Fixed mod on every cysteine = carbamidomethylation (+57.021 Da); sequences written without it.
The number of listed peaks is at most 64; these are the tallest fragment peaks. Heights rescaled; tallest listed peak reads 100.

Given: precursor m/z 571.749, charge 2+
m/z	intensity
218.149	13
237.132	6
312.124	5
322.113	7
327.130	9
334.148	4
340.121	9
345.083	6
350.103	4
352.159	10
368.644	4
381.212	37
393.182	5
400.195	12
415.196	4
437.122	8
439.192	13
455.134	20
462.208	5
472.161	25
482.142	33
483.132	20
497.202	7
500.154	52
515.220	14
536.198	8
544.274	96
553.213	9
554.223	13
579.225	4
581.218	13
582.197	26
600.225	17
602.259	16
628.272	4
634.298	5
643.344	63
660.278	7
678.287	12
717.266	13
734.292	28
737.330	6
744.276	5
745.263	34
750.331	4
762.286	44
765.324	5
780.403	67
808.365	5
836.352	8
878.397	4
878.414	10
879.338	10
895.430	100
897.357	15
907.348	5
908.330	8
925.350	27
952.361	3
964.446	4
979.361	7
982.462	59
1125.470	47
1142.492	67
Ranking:
* CSN(deam)HVYYAK: confident
Modified residues: deamidation on N3
Chemical formula: C50H71N13O16S
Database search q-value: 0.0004
Protein match: Acrosin-binding protein (Acrbp, Q3V140)
Taxon: Mus musculus
Observed mass: 1141.483 Da
Residues whose order the peaks leave open: A8-K9
Fragment matches:
218.149	13	y2
237.132	6	internal HV
312.124	5	unknown
322.113	7	unknown
327.130	9	unknown
334.148	4	unknown
340.121	9	unknown
345.083	6	b3-H2O
350.103	4	unknown
352.159	10	internal N(deam)HV
368.644	4	unknown
381.212	37	y3
393.182	5	unknown
400.195	12	internal HVY
415.196	4	unknown
437.122	8	unknown
439.192	13	internal SN(deam)HV
455.134	20	unknown
462.208	5	unknown
472.161	25	a4
482.142	33	b4-H2O
483.132	20	b4-NH3
497.202	7	unknown
500.154	52	b4
515.220	14	unknown
536.198	8	unknown
544.274	96	y4
553.213	9	unknown
554.223	13	unknown
579.225	4	unknown
581.218	13	b5-H2O
582.197	26	b5-NH3
600.225	17	unknown
602.259	16	unknown
628.272	4	unknown
634.298	5	unknown
643.344	63	y5
660.278	7	unknown
678.287	12	unknown
717.266	13	unknown
734.292	28	a6
737.330	6	unknown
744.276	5	b6-H2O
745.263	34	b6-NH3
750.331	4	unknown
762.286	44	b6
765.324	5	unknown
780.403	67	y6
808.365	5	unknown
836.352	8	unknown
878.397	4	y7-NH3
878.414	10	unknown
879.338	10	unknown
895.430	100	y7
897.357	15	a7
907.348	5	unknown
908.330	8	b7-NH3
925.350	27	b7
952.361	3	unknown
964.446	4	y8-H2O
979.361	7	b8-NH3
982.462	59	y8
1125.470	47	unknown
1142.492	67	parent

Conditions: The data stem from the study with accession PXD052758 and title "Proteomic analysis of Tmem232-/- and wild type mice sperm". The sample material stems from Mus musculus. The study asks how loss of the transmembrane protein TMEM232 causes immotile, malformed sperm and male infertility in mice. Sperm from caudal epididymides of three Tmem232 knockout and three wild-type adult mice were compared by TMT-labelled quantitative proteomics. Sample details: material: sperm from caudal epididymis; time: 8 weeks old; multiplexed genotypes: Tmem232 knockout and wild type. Digestion protease: trypsin. Instrument | timsTOF Pro. Fragment peaks have been charge-reduced to 1+ wherever their charge could be determined.